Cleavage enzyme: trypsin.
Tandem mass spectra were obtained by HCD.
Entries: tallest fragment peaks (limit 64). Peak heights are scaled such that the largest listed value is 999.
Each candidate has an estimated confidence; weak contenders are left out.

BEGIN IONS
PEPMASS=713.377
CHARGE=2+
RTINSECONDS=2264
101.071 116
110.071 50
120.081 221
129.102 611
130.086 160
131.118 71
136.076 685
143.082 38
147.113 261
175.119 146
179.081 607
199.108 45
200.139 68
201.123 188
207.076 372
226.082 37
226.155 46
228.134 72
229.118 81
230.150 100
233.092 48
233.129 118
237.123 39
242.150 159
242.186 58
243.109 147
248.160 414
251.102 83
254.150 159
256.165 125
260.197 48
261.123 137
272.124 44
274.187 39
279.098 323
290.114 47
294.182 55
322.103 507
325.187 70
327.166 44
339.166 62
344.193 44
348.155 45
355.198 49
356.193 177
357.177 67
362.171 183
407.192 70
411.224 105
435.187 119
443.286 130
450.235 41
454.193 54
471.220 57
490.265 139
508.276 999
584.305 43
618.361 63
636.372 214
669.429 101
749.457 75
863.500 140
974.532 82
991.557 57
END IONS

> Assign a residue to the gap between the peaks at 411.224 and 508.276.
Spacing 97.052 -> proline (P), residue mass 97.053.

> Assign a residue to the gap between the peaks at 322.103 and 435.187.
Gap of 113.084 observed, consistent with residue mass 113.084 for leucine or isoleucine (L/I).

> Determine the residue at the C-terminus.
Lysine [K].

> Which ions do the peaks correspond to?
ion	m/z
Imm-Q	101.071
y1-18	129.102
y1-17	130.086
Imm-Y	136.076
y1	147.113
a1	179.081
internal NL-28	200.139
internal DL-28	201.123
b1	207.076
internal KP	226.155
internal NL	228.134
internal DL	229.118
y2-18	230.150
internal PY-28	233.129
internal LQ	242.150
internal LK	242.186
internal QN	243.109
y2	248.160
internal PY	261.123
b2	322.103
internal LQN	356.193
internal DLQ	357.177
internal PYT	362.171
a3	407.192
y3	411.224
b3	435.187
internal DLQN	471.220
y4-18	490.265
y4	508.276
y5-18	618.361
y5	636.372
y6	749.457
y7	863.500
y8-17	974.532
y8	991.557

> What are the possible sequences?
(+43.01)-YDLQNLKPYTK
Match confidence: 0.99
Other candidates: -

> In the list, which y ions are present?
y1, y2, y3, y4, y5, y6, y7 and y8.

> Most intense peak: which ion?
Peak m/z 508.276 -> y4: the last 4 residues (PYTK), charge 1+.

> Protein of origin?
Receptor-type tyrosine-protein phosphatase C (PTPRC, P08575), residues 444 to 454.